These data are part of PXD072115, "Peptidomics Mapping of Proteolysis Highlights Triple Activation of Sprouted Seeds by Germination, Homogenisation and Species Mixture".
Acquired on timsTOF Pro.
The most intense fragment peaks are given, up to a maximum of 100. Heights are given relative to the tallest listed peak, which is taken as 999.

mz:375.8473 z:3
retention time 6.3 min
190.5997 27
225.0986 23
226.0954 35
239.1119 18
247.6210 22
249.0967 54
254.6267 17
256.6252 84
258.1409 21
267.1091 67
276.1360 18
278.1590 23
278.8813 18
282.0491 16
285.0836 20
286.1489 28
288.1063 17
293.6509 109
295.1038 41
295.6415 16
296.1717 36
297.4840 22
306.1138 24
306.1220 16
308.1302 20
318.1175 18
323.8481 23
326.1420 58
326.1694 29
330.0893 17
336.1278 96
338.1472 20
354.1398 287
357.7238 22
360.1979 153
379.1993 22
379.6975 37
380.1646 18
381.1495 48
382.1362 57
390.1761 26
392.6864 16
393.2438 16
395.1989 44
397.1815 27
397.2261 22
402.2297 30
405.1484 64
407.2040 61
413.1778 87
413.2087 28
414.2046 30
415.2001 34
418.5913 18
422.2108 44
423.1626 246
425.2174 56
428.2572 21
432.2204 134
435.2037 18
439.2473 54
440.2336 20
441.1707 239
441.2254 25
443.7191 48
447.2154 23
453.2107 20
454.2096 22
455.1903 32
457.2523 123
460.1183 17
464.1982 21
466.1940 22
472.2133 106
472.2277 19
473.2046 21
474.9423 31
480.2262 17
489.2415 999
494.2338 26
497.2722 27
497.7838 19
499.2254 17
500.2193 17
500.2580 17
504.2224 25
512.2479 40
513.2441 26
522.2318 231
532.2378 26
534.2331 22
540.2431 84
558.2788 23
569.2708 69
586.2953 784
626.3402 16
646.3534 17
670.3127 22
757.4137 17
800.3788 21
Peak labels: int HS at 225.0986, int EH-CO at 239.1119, int EH-H2O at 249.0967, int EH at 267.1091, y2-H2O at 286.1489, y5++ at 293.6509, a3 at 326.1420, b3-H2O at 336.1278, b3 at 354.1398, a4 at 413.1778, b4-H2O at 423.1626, y3 at 432.2204, b4 at 441.1707, int EHSV at 453.2107, y4-NH3 at 472.2133, y4 at 489.2415, a5 at 512.2479, b5-H2O at 522.2318, b5 at 540.2431, y5-NH3 at 569.2708, y5 at 586.2953
Match: SEHSVPGQRE (99%)
Explained intensity: 62% | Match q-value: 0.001 | Source protein: Vicilin-like (LOC101510695, A0A1S2Y087) | Protein positions: 65-74 | Organism: Cicer arietinum | Termini: one end was not made by the enzyme | Order taken from the database: S1-H3, Q8-E10